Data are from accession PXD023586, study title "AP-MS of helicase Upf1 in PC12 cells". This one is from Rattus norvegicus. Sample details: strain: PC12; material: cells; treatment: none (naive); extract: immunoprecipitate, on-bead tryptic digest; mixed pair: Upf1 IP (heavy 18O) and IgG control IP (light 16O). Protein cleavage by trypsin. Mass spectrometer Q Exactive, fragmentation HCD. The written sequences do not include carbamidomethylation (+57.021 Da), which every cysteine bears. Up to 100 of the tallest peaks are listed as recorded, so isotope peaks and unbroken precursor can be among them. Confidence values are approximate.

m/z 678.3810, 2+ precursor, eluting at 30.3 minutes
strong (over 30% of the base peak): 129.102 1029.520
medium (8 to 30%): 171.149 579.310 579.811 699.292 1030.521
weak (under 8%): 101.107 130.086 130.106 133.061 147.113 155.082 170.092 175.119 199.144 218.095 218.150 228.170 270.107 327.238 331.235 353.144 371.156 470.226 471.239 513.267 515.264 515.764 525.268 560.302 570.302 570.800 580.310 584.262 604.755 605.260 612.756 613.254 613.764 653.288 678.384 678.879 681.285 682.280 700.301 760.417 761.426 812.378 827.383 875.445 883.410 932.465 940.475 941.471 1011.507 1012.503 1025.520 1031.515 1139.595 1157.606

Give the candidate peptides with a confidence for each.
VVKPGDTVNDIAK
ID confidence: very strong, 99%

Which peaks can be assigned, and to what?
* 101.107 = immonium K
* 129.102 = y1-H2O
* 130.086 = y1-NH3
* 130.106 = y1-H2O iso1
* 147.113 = y1
* 155.082 = int. PG
* 171.149 = a2
* 199.144 = b2
* 218.150 = y2
* 228.170 = int. VK
* 270.107 = int. PGD
* 327.238 = b3
* 331.235 = y3
* 371.156 = int. PGDT
* 470.226 = int. PGDTV
* 513.267 = b10^2+
* 515.264 = y10^2+
* 515.764 = y10^2+ iso1
* 560.302 = y5
* 570.302 = y11-H2O^2+
* 570.800 = y11-NH3^2+
* 579.310 = y11^2+
* 579.811 = y11^2+ iso1
* 580.310 = y11^2+ iso2
* 584.262 = int. PGDTVN
* 760.417 = y7
* 761.426 = y7 iso1
* 875.445 = y8
* 932.465 = y9
* 1011.507 = y10-H2O
* 1012.503 = y10-H2O iso1
* 1025.520 = b10
* 1029.520 = y10
* 1030.521 = y10 iso1
* 1139.595 = y11-H2O
* 1157.606 = y11

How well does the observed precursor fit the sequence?
Computed m/z 678.3801, giving +1.3 ppm error.

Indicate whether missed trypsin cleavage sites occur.
Zero.

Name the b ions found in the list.
b2, b3 and b10.